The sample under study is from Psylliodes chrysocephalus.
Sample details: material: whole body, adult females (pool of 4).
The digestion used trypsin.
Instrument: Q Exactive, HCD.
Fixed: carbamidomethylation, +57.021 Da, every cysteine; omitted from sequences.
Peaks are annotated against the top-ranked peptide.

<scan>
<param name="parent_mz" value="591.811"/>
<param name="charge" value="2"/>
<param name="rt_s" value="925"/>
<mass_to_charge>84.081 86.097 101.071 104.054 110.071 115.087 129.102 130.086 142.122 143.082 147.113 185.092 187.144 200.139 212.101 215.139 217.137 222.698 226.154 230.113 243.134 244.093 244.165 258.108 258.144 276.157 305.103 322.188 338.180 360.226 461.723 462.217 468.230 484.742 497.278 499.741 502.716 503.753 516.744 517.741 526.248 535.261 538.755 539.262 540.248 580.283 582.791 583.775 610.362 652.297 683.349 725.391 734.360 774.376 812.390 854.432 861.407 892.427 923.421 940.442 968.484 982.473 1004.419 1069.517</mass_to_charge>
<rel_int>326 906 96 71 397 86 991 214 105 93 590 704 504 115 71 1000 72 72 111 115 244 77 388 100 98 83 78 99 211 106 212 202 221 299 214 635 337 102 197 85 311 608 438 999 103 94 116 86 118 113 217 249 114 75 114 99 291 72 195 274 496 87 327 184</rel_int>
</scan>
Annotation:
147.113  y1
360.226  y3
497.278  y4
610.362  y5
725.391  y6
854.432  y7
968.484  y8
484.742  y8^2+
1069.517  y9
535.261  y9^2+
215.139  b2
129.102  y1-H2O
130.086  y1-NH3
187.144  a2
84.081  Imm-K-NH3
86.097  Imm-L/I
110.071  Imm-H
Best match: LTNEDIHNVK
How sure: 99%
Not ruled out: n/a
Chemical formula: C50H83N15O18 | Share of listed intensity explained: 44% | Cleavages seen: 8 of 9 | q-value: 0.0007 | Source protein: Pesticidal crystal protein domain-containing protein (PSYICH_LOCUS13153, A0A9P0D2R2) | Order taken from the database: N8-V9